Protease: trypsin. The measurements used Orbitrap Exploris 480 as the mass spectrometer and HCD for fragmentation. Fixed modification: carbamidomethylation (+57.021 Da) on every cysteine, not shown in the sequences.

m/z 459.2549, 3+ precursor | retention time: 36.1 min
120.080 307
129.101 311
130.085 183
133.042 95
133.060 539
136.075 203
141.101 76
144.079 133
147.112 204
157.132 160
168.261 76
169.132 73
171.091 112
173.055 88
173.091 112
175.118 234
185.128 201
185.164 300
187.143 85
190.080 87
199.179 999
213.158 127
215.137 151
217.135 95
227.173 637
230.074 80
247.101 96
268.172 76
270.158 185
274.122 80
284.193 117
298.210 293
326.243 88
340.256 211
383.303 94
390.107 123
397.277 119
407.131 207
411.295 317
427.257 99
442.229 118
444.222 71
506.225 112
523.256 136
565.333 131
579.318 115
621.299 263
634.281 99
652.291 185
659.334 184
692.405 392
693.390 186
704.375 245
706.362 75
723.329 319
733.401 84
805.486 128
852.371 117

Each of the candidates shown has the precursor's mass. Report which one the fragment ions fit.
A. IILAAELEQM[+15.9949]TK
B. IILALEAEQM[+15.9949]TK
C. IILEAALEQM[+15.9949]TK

Candidate B. Count of matched b and y ions: 6 for A, 8 for B and 5 for C.

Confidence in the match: very strong, 99%
Fragment assignments:
y1-H2O	129.101
y1-NH3	130.085
y1	147.112
a2	199.179
b2	227.173
internal-ILA	298.210
b3	340.256
b4	411.295
y4-NH3	506.225
y4	523.256
y5-H2O	634.281
y5	652.291
y6-CH4SO	659.334
y6	723.329
y7	852.371